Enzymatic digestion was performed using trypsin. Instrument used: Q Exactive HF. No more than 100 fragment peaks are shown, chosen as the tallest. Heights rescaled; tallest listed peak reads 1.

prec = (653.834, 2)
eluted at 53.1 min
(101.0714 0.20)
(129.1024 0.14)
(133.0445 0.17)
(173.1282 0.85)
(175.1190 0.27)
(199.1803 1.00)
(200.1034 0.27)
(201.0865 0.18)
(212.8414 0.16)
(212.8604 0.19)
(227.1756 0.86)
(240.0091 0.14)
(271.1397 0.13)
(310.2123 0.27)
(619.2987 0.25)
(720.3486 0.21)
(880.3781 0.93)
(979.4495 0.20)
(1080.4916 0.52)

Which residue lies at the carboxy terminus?
R = arginine.

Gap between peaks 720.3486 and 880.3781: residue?
Delta = 160.0295; match: cysteine (C) with carbamidomethylation (residue mass 160.0306).

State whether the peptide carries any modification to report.
Yes. What should be reported: carbamidomethylation on C5 and carbamidomethylation on C10.

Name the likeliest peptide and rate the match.
ILTVC[Carbamidomethyl]TGNIC[Carbamidomethyl]R, 0.99

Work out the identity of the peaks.
Imm-C(cam) 133.0445 | y1 175.1190 | a2 199.1803 | b2 227.1756 | b3-H2O 310.2123 | y5 619.2987 | y6 720.3486 | y7 880.3781 | y8 979.4495 | y9 1080.4916